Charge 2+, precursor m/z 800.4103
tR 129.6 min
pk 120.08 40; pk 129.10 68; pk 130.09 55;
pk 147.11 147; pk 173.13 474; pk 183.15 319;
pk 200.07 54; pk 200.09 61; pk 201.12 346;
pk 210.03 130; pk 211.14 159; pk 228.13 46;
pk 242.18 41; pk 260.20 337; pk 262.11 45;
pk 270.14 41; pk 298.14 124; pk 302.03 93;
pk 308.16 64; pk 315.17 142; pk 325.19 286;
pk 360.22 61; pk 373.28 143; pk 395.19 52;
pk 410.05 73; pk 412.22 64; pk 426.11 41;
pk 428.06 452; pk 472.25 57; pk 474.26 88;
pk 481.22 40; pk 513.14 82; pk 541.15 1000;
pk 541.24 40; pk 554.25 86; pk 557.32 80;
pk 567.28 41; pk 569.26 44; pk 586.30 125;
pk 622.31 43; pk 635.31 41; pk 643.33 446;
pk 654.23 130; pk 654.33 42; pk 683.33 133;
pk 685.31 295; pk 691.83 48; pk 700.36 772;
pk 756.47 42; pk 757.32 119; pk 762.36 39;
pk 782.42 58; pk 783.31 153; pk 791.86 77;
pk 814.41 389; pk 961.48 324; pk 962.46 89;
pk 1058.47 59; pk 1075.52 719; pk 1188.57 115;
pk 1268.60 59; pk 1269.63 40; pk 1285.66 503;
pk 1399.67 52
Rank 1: SLNPINFNPENNVK (firm)
PTMs: none | Molecular formula: C70H110N20O23 | Calculated monoisotopic mass: 1598.8053 Da | Precursor error: +0.5 ppm | Backbone bonds with an ion: 9 of 13 | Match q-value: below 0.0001 | From protein: Xin actin-binding repeat-containing protein 2 (XIRP2, A4UGR9) | Position in protein: 2095-2108 | Precursor neutral mass: 1598.806 Da | Order taken from the database: S1-L2, P9-N11, N12-V13
Peak identities: Imm-F 120.08 | y1-H2O 129.10 | y1-NH3 130.09 | y1 147.11 | a2 173.13 | internal PI-CO 183.15 | b2 201.12 | internal PI 211.14 | internal LN 228.13 | b3-NH3 298.14 | b3 315.17 | internal LNP 325.19 | y3 360.22 | b4-NH3 395.19 | b4 412.22 | internal PINFN 586.30 | y11++ 643.33 | y6-NH3 683.33 | y12-NH3++ 691.83 | y6 700.36 | y7 814.41 | y8 961.48 | y9 1075.52 | y11 1285.66

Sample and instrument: Sample from Homo sapiens. Sample details: run type: pooled QC; method: Q Exactive HF-X, label-free data-dependent acquisition, unfractionated. The enzyme used for digestion was trypsin. These are HCD spectra.